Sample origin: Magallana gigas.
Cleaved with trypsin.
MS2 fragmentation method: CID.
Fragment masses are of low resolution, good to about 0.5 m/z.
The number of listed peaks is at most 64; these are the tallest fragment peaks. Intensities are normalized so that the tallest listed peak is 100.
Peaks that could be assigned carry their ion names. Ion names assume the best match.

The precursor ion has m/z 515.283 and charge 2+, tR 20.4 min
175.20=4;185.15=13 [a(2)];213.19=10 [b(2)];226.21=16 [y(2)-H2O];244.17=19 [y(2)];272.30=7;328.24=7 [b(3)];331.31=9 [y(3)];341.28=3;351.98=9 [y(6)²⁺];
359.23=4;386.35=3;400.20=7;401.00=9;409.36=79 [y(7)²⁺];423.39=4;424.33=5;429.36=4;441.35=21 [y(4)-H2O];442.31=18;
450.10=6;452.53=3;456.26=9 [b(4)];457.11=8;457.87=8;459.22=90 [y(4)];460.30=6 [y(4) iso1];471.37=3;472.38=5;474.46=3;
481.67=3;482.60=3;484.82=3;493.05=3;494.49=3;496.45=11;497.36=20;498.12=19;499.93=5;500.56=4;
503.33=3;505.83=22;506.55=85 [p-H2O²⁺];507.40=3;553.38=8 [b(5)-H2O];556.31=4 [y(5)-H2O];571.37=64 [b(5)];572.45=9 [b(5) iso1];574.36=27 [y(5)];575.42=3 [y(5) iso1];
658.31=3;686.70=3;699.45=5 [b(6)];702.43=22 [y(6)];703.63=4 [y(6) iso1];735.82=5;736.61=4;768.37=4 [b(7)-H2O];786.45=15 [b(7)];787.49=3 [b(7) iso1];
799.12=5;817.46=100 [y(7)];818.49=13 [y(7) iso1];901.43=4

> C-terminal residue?
K (lysine).

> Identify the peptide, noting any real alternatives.
LVDKDQSPK (confidence 0.99)